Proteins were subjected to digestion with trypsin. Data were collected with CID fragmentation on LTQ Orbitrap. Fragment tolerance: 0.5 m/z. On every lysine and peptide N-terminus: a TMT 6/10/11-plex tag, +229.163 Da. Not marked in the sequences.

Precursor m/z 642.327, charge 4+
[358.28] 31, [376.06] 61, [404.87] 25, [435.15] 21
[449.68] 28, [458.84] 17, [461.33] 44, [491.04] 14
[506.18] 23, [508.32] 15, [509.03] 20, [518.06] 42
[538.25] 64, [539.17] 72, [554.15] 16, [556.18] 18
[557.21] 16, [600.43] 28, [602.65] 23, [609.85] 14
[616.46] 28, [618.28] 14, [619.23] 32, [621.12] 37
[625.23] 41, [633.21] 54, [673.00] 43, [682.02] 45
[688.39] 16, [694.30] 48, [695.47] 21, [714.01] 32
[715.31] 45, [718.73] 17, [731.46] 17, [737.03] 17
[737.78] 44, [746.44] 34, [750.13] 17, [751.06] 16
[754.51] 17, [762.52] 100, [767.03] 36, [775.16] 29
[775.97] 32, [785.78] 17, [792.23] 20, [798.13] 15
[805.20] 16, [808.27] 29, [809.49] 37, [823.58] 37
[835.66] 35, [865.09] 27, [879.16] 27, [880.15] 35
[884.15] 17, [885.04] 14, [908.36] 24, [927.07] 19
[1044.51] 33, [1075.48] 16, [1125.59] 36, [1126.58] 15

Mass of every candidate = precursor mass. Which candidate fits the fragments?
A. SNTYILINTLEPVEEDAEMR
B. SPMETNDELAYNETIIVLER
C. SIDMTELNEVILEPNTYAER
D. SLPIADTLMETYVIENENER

(A)

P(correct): 99%
Ion assignments: 682.02 b10 2+; 673.00 b10-H2O 2+; 621.12 y5; 823.58 y14 2+; 1125.59 y19 2+; 767.03 y13 2+; 835.66 b13-H2O 2+; 880.15 y15 2+; 746.44 b11 2+; 808.27 b5; 879.16 y7; 602.65 y10 2+; 506.18 y4; 435.15 y3; 750.13 y6; 1075.48 y9